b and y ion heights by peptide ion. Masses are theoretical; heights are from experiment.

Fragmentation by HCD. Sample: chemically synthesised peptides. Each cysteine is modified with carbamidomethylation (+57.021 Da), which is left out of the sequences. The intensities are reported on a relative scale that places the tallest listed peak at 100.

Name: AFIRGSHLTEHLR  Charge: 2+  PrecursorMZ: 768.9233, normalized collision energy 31
175.119   100 "y1" / 219.113   9 "b2" / 288.203   8 "y2" / 425.262   41 "y3" / 488.298   17 "b4" /
525.278   10 "y9^2" / 625.325   22 "b11^2" / 655.352   18 "y5" / 681.867   14 "b12^2" / 992.527   10 "y8" /
1049.549   30 "y9" / 1112.585   41 "b10" / 1362.728   25 "b12"

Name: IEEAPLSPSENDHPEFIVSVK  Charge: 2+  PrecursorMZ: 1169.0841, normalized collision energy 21
243.134   8 "b2" / 246.181   3 "y2" / 333.213   21 "y3" / 372.177   5 "b3" / 432.282   14 "y4" /
443.214   17 "b4" / 540.266   6 "b5" / 545.366   7 "y5" / 653.350   13 "b6" / 692.434   7 "y6" /
740.383   37 "b7" / 799.396   7 "y14^2" / 842.912   12 "y15^2" / 918.529   24 "y8" / 947.981   100 "y17^2" /
983.499   38 "y18^2" / 1002.981   4 "b18^2" / 1046.497   6 "b19^2" / 1048.021   16 "y19^2" / 1053.510   5 "b10" /
1055.588   15 "y9" / 1096.031   6 "b20^2" / 1282.580   4 "b12" / 1284.658   6 "y11" / 1419.639   13 "b13" /
1597.786   41 "y14" / 1645.734   4 "b15" / 1684.818   13 "y15" / 1894.954   6 "y17" / 1905.886   4 "b17"

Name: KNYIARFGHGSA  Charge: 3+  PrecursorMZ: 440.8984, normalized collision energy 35
136.074   100 "imm(Y)" / 177.087   79 "y2" / 234.108   10 "y3" / 243.145   26 "b2" / 371.167   24 "y4" /
401.701   24 "y8^2" / 406.208   13 "b3" / 458.243   26 "y9^2" / 475.764   37 "b8^2" / 539.775   31 "y10^2" /
575.257   13 "y6" / 596.797   36 "y11^2" / 731.358   24 "y7" / 802.395   67 "y8" / 915.480   51 "y9"

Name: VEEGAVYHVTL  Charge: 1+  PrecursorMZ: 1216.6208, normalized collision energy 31
469.277   33 "y4" / 486.219   16 "b5" / 585.288   25 "b6" / 632.340   16 "y5" / 748.351   17 "b7" /
885.410   100 "b8" / 984.479   66 "b9" / 1085.526   23 "b10"

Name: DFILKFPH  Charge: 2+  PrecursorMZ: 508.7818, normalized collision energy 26
156.077   50 "y1" / 253.130   53 "y2" / 263.103   100 "b2" / 264.650   1 "y4^2" / 321.192   5 "y5^2" /
376.187   65 "b3" / 377.734   78 "y6^2" / 382.721   1 "b6^2" / 400.198   32 "y3" / 431.247   1 "b7^2" /
451.268   39 "y7^2" / 489.271   13 "b4" / 528.293   59 "y4" / 617.366   3 "b5" / 641.377   100 "y5" /
754.461   41 "y6" / 764.434   11 "b6" / 861.487   14 "b7"